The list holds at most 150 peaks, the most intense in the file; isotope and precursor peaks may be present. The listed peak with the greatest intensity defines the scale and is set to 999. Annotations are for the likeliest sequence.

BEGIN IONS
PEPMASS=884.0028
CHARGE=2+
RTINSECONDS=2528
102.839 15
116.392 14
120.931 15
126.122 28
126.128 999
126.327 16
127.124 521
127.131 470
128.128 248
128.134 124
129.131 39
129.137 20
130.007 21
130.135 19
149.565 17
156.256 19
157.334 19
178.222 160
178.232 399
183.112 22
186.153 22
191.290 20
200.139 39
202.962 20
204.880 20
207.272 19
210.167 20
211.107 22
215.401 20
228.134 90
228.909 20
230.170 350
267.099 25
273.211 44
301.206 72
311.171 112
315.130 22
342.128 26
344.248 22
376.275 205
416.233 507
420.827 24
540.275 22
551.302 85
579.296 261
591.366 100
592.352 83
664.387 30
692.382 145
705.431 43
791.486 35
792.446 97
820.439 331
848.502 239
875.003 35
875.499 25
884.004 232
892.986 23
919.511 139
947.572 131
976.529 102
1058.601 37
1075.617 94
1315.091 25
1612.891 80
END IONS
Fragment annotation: {"126.122": "reporter", "126.128": "reporter", "127.124": "reporter", "127.131": "reporter", "128.128": "reporter", "128.134": "reporter", "129.131": "reporter", "129.137": "reporter", "130.135": "reporter", "200.139": "int. QV-CO", "228.134": "int. QV", "230.170": "whole tag", "273.211": "a1", "301.206": "b1", "376.275": "y1", "416.233": "b2", "551.302": "a3", "579.296": "b3", "591.366": "y3", "664.387": "a4", "692.382": "b4", "791.486": "y5", "792.446": "a5", "820.439": "b5", "848.502": "y6", "875.003": "prec-H2O++", "875.499": "prec-H2O++ M+1", "884.004": "prec++", "919.511": "b6", "947.572": "y7", "976.529": "b7", "1058.601": "y8-NH3"}
Putative IDs:
#1 (tmt)-ADYLQVGVTSQK(tmt), 99%
PTMs: a TMT 6/10/11-plex tag on the N-terminus and a TMT 6/10/11-plex tag on K12
Formula: C73[13C]8H133N17[15N]2O24
Theoretical neutral mass: 1765.9980 Da
Precursor mass error: -3.9 ppm
Bonds covered: 9 of 11
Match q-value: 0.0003

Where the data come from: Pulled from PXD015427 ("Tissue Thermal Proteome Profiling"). The sample was sourced from Rattus norvegicus. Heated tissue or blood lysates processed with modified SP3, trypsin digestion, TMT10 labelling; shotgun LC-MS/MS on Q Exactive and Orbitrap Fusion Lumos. Protease for the digest: trypsin. Fragmentation used: HCD.